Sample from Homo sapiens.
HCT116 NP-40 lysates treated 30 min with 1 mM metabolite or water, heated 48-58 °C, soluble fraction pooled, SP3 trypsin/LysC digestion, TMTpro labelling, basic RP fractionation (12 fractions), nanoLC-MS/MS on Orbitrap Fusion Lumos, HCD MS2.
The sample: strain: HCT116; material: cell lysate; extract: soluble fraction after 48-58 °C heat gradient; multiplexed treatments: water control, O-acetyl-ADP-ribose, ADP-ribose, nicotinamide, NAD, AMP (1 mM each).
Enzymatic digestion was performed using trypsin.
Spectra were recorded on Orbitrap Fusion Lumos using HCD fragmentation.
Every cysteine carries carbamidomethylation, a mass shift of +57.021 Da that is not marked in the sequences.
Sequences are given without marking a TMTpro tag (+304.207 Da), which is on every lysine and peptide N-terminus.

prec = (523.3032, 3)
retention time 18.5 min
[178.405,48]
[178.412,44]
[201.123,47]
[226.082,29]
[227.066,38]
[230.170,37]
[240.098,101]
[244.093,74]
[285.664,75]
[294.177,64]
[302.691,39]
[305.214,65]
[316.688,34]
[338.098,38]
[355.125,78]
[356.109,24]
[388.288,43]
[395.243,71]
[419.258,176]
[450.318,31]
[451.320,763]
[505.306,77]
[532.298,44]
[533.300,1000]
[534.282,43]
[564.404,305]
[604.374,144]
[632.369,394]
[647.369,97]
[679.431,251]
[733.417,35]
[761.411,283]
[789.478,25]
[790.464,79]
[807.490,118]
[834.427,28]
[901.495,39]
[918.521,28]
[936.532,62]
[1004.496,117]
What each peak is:
* 451.320 = y1 +K
* 564.404 = y2 +L
* 679.431 = y3 +D
* 807.490 = y4 +Q
* 936.532 = y5 +E
* 419.258 = b1 +N
* 533.300 = b2 +N
* 632.369 = b3 +V
* 761.411 = b4 +E
* 1004.496 = b6 +QD
* 789.478 = y4-H2O
* 790.464 = y4-NH3
* 395.243 = y4-H2O²⁺
* 918.521 = y5-H2O
* 505.306 = a2
* 604.374 = a3
* 733.417 = a4
* 244.093 = int. QD
* 305.214 = tag ion
Call: NNVEQDLK (confidence 99%)
Mods: only the fixed ones
Calculated monoisotopic mass: 1566.8863 Da
Mass error: +1.0 ppm
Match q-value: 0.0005
Protein match: Epidermal growth factor receptor substrate 15 (EPS15, P42566)
Location: 350-357
Taxon: Homo sapiens
Observed mass: 1566.888 Da
Order not fixed by the main ion series: none